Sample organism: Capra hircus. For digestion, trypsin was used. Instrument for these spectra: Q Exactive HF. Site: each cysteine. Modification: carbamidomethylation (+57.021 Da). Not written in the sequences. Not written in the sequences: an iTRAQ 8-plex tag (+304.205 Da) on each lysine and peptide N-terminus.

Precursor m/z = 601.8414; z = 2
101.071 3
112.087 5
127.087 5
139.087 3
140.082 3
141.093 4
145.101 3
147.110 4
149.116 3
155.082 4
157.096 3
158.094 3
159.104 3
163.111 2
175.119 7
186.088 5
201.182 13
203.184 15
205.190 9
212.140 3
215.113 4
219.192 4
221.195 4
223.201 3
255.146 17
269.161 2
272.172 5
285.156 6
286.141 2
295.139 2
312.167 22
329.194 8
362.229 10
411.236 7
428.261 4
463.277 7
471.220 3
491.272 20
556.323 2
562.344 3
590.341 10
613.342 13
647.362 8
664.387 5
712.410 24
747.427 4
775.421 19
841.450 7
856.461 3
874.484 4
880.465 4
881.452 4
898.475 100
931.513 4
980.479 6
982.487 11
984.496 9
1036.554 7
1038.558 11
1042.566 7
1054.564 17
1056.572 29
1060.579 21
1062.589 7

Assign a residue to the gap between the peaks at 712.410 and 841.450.
It works out to 129.040, which fits glutamate (E) (residue mass 129.043).

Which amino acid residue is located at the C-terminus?
Arginine, written R.

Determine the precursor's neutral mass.
From (m/z − 1.00728) × 2 we get 1201.668 Da.

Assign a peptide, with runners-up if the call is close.
GEVGQVGPR
How sure: 99%

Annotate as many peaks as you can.
y7 712.410
y3-NH3 312.167
b2 491.272
b5 775.421
y2-NH3 255.146
y6 613.342
b1 362.229
b3 590.341
y3 329.194
b4 647.362
a2 463.277
y1 175.119
y4-NH3 411.236
y8 841.450
int(VGQ) 285.156
imm. R-NH3 112.087
y2 272.172
y4 428.261
b6 874.484
a5 747.427
b7 931.513
y1-NH3 158.094
imm. Q 101.071
a3 562.344
y5 556.323
int(EVG) 286.141

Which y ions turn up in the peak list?
y1, y2, y3, y4, y5, y6, y7 and y8.

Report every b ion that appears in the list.
b1, b2, b3, b4, b5, b6 and b7.

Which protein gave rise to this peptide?
Collagen type XI alpha 1 chain (COL11A1, A0A452EC96), residues 798 to 806.